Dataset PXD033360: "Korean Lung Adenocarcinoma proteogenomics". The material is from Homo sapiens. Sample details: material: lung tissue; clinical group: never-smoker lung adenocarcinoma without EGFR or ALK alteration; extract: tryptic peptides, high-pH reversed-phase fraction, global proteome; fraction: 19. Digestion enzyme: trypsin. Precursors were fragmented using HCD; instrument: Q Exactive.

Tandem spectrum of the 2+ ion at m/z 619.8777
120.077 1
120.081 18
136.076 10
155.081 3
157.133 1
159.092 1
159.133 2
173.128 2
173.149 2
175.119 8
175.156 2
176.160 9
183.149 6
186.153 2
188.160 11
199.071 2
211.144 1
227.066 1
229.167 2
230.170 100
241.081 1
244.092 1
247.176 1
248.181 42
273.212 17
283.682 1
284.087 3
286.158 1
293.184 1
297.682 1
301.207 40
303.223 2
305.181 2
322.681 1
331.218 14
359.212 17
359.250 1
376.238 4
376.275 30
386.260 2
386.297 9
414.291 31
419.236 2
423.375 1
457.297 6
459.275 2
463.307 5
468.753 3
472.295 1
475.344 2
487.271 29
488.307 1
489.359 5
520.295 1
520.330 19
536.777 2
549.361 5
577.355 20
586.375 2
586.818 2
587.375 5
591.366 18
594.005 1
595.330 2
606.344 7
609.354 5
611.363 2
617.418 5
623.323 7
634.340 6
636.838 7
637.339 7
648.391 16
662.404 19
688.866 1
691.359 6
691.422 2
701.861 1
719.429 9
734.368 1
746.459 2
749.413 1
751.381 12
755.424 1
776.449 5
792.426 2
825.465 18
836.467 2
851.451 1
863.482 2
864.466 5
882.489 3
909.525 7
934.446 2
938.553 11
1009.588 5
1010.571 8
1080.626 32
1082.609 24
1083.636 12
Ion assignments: Y immonium at 136.076, whole tag at 230.170, a1 at 273.212, b1 at 301.207, y1-NH3 at 359.250, y1 at 376.275, a2 at 386.297, b2 at 414.291, y2 at 463.307, y3 at 520.330, a3 at 549.361, b3 at 577.355, y4 at 591.366, prec-NH3++ at 611.363, b4 at 648.391, y5 at 662.404, b5 at 719.429, b6 at 776.449, y6 at 825.465, b7 at 863.482, y7 at 938.553
Likeliest peptide: [TMT6plex]-ALYAAGSK[TMT6plex], probability 0.99
Chemical formula: C51[13C]8H97N11[15N]2O15
Theoretical neutral mass: 1237.7436 Da
Explained intensity: 48%
Backbone bonds with an ion: 7 of 7
Cleavage: one end was not made by the enzyme
Order not fixed by the main ion series: none